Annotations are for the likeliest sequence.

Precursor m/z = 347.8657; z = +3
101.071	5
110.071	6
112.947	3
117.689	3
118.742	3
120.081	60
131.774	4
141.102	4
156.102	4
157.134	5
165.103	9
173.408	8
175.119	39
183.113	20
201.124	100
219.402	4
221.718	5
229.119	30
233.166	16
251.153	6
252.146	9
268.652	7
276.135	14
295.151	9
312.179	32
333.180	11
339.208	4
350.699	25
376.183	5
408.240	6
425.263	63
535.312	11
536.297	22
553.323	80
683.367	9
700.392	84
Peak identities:
175.119	y1+ +R
312.179	y2+ +H
425.263	y3+ +L
553.323	y4+ +Q
700.392	y5+ +F
350.699	y5++
229.119	b2+ +LD
295.151	y2-NH3+
408.240	y3-NH3+
535.312	y4-H2O+
536.297	y4-NH3+
268.652	y4-NH3++
683.367	y5-NH3+
201.124	a2+
251.153	internal LH
276.135	internal FQ
101.071	immonium Q
110.071	immonium H
120.081	immonium F
Top hit: LDLFQLHR (confident, 99%)
Molecular formula: C48H76N14O12
Theoretical neutral mass: 1040.5767 Da
Explained intensity: 84%
From protein: Putative oxidoreductase YdbC (ydbC1, A0A0D8FVS5)
Taxon: Ferrimicrobium acidiphilum

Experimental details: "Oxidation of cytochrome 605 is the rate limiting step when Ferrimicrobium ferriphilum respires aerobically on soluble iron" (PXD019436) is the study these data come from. Taxon: Ferrimicrobium acidiphilum DSM 19497. Conditions of this sample: strain: DSM 19497; material: cells. The digest was prepared with trypsin. Spectra were recorded on Orbitrap Fusion using HCD fragmentation.